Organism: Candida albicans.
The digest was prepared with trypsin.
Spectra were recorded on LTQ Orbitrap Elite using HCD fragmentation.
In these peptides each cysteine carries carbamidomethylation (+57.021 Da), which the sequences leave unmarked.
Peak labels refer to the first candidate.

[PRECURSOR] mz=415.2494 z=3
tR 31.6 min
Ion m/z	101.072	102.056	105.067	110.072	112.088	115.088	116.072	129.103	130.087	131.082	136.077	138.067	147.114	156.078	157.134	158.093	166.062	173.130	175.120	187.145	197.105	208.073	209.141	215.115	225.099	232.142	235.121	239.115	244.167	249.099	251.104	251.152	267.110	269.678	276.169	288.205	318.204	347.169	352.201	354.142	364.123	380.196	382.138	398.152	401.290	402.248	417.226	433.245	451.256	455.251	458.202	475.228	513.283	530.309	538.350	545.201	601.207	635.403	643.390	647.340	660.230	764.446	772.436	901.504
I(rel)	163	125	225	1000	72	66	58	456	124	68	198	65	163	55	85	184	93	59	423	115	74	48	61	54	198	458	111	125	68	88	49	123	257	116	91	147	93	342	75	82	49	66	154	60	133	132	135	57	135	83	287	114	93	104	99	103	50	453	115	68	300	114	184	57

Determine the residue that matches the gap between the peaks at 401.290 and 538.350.
The separation is 137.060, consistent with histidine (H) at residue mass 137.059.

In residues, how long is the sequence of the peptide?
It contains 10 residues.

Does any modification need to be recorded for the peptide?
No, there is none to report.

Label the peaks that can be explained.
{"y1 +R": 175.12, "y2 +L": 288.21, "y3 +I": 401.29, "y4 +H": 538.35, "y4++": 269.68, "y5 +P": 635.40, "y5++": 318.20, "y6 +E": 764.45, "y7 +H": 901.50, "y7++": 451.26, "y1-NH3": 158.09, "internal-TLH": 352.20, "internal-LHE": 380.20, "imm E": 102.06, "imm H": 110.07, "imm R-NH3": 112.09}

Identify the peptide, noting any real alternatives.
{"KTLHEPHILR": "near certain"}
Likely also present: SCSHELQNLR, charge 3, m/z 415.20; its peaks: y3 402.25, y4 530.31, b5 601.21, y5 643.39, y6 772.44